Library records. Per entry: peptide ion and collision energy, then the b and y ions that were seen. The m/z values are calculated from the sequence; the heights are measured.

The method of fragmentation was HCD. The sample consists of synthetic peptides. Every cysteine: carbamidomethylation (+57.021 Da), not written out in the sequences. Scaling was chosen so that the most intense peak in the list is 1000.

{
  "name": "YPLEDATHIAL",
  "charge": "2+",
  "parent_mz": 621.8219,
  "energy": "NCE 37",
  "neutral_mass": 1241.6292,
  "mz": [132.102, 203.139, 261.123, 316.223, 374.207, 453.282, 464.214, 503.250, 520.756, 540.290, 554.330, 556.275, 618.277, 625.367, 689.314, 740.394, 790.362, 869.436, 927.421, 982.520, 1079.573],
  "int": [273, 377, 829, 65, 127, 399, 1000, 221, 80, 255, 126, 61, 186, 105, 224, 223, 630, 479, 632, 410, 98],
  "assignment": ["y1+", "y2+", "b2+", "y3+", "b3+", "y4+", "b8++", "b4+", "b9++", "y10++", "y5+", "b10++", "b5+", "y6+", "b6+", "y7+", "b7+", "y8+", "b8+", "y9+", "y10+"]
}

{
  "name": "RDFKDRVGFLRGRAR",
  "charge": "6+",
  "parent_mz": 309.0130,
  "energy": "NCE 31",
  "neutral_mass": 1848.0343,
  "mz": [175.119, 230.143, 246.156, 272.135, 311.523, 344.546, 364.736, 396.579, 434.922, 438.270, 466.780, 516.315, 547.299],
  "int": [270, 43, 61, 1000, 125, 43, 25, 58, 101, 34, 137, 68, 44],
  "assignment": ["y1+", "y4++", "y2+", "b2+", "y8+++", "y9+++", "y6++", "y10+++", "y11+++", "y7++", "y8++", "y9++", "b4+"]
}

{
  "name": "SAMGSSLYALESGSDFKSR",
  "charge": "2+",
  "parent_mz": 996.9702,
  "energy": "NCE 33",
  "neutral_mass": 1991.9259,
  "mz": [159.076, 175.119, 262.151, 290.117, 347.138, 390.246, 434.170, 521.202, 537.314, 563.280, 598.799, 634.286, 652.341, 680.331, 736.873, 739.373, 780.389, 796.395, 823.905, 852.415, 866.398, 868.387, 883.427, 917.936, 981.471, 1012.469, 1110.514, 1125.553, 1196.591, 1359.654, 1472.738, 1559.770, 1646.802, 1703.823],
  "int": [59, 98, 113, 43, 116, 88, 62, 45, 399, 17, 16, 71, 60, 64, 51, 80, 60, 305, 36, 65, 20, 54, 746, 101, 14, 833, 16, 768, 1000, 900, 167, 121, 19, 58],
  "assignment": ["b2+", "y1+", "y2+", "b3+", "b4+", "y3+", "b5+", "b6+", "y4+", "y10++", "y11++", "b7+", "y5+", "y12++", "y13++", "y6+", "y14++", "y7+", "y15++", "y16++", "b17++", "b9+", "y8+", "y17++", "b10+", "y9+", "b11+", "y10+", "y11+", "y12+", "y13+", "y14+", "y15+", "y16+"]
}